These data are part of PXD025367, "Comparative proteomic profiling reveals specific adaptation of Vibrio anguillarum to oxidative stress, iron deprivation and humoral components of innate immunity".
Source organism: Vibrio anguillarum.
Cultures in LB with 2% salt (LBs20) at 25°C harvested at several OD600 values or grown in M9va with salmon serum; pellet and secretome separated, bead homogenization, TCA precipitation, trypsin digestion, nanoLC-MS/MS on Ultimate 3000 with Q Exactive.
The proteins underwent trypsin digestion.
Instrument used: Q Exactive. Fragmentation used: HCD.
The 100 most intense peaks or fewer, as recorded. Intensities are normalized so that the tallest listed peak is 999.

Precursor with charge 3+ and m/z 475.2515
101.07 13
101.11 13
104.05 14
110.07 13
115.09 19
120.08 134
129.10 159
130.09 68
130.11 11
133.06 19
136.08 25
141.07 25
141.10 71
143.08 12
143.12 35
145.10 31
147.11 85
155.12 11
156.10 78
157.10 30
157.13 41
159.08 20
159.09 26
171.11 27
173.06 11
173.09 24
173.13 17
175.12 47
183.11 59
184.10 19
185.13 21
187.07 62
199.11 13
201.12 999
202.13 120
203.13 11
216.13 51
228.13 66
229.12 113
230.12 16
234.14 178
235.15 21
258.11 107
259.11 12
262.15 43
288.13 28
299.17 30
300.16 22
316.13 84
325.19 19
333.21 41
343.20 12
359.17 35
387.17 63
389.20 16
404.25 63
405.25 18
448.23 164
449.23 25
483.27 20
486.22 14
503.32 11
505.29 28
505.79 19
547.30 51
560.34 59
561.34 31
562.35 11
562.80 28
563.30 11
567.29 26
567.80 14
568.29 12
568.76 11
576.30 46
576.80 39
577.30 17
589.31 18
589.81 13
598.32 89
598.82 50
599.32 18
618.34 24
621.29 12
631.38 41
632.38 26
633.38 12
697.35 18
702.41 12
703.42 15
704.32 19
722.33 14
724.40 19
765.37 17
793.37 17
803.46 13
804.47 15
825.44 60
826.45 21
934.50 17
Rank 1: none found
Observed mass: 1422.733 Da